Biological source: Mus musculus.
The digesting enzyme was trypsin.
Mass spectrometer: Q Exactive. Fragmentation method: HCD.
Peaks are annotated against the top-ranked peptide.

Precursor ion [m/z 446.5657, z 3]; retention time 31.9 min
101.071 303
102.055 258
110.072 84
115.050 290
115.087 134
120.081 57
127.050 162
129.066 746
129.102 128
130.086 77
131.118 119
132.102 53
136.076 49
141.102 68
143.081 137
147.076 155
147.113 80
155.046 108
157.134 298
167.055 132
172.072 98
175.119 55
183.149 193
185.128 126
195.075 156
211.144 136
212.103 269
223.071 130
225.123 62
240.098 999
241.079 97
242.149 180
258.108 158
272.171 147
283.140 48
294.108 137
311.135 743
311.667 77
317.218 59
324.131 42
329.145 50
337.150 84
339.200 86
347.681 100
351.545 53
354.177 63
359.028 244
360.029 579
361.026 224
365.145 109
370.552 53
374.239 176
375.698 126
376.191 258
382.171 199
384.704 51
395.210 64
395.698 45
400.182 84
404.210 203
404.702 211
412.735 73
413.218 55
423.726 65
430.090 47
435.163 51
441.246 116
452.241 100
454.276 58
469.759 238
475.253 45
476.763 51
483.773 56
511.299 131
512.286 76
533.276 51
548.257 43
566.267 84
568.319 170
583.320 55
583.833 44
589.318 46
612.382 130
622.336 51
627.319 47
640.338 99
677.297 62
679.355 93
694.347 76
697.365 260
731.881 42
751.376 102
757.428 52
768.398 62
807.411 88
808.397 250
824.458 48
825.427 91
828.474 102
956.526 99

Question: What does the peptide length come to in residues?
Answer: Number of residues: 11.

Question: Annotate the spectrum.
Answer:
101.07  immonium Q
102.06  a1
110.07  immonium H
132.10  y1
240.10  b2-H2O
241.08  b2-NH3
258.11  b2
311.14  b3-H2O
324.13  int(EGH)
329.15  b3
374.24  y2
382.17  b4-H2O
400.18  b4
404.21  y6-H2O(2+)
404.70  y6-NH3(2+)
413.22  y6(2+)
469.76  y7(2+)
511.30  y3
566.27  int(EGHK[+114.0429])
568.32  y4
679.36  y5-H2O
697.37  y5
807.41  y6-H2O
808.40  y6-NH3
825.43  y6

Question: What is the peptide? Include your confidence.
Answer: EQAALQEGHK[+114.0429]L
Posterior probability: 0.99
Close rivals: nothing close

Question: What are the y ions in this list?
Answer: y1, y2, y3, y4, y5, y6 and y7.

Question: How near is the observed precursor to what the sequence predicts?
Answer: m/z calculated: 446.5651. Resulting error: +1.3 ppm.

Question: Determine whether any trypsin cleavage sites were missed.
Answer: No missed sites.